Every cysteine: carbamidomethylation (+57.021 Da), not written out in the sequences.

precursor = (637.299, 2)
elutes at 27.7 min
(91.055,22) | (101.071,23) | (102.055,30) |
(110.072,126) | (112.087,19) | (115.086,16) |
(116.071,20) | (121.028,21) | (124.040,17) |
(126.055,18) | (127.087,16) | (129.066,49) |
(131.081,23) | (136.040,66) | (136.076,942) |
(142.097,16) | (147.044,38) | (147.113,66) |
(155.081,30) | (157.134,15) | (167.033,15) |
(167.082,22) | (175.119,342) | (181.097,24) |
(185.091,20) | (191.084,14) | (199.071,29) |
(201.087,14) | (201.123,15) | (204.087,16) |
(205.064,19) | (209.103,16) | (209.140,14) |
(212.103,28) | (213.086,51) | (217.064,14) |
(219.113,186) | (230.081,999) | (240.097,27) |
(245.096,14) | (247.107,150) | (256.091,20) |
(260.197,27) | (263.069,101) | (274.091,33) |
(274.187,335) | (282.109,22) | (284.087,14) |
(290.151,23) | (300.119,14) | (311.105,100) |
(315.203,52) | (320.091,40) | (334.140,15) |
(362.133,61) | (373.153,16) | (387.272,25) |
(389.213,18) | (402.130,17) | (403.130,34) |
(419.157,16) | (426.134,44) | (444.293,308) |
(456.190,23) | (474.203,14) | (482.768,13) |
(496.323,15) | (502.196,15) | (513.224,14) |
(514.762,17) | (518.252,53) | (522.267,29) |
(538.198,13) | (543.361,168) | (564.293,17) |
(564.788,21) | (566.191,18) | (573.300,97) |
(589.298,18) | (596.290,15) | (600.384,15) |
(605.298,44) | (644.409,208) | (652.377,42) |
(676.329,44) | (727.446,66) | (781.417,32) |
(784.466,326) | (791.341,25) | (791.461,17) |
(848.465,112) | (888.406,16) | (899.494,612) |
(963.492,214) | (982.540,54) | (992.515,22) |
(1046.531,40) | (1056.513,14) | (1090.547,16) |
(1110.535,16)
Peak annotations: 112.09 = imm. R-NH3, 136.08 = imm. Y, 175.12 = y1, 247.11 = b2-CH4SO, 274.19 = y2, 311.11 = b2, 320.09 = int(M[Oxidation]DG), 362.13 = b3-CH4SO, 387.27 = y3, 419.16 = b4-CH4SO, 426.13 = b3, 444.29 = y4, 543.36 = y5, 566.19 = b5-CH4SO, 605.30 = p-CH4SO++, 644.41 = y6, 727.45 = y7-CH4SO, 784.47 = y8-CH4SO, 848.47 = y8, 899.49 = y9-CH4SO, 963.49 = y9, 1046.53 = y10-CH4SO, 1110.54 = y10
Peptide call: YM[Oxidation]DGM[Oxidation]TVGIVR [0.99]
PTMs: oxidation on M2 and oxidation on M5 | Molecular formula: C53H88N14O18S2 | Theoretical neutral mass: 1272.5842 Da | Explained intensity: 57% | Backbone bonds with an ion: 9 of 10 | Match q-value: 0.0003 | From protein: Fibulin-1 (FBLN1, A0A8P0P8W2) | Location: 710-720 | Organism: Canis lupus | Neutral mass: 1272.583 Da | Residues whose order the peaks leave open: G4-M5

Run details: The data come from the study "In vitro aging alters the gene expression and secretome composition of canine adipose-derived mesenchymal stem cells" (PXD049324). Derived from Canis lupus familiaris. The sample: strain: adipose-derived mesenchymal stem cells; material: secretome (conditioned culture medium); health: healthy donor; medium: serum-free DMEM low glucose, 48 h; extract: TCA/deoxycholate protein precipitation, trypsin digest. The sample was digested using trypsin. Measured on Q Exactive Plus.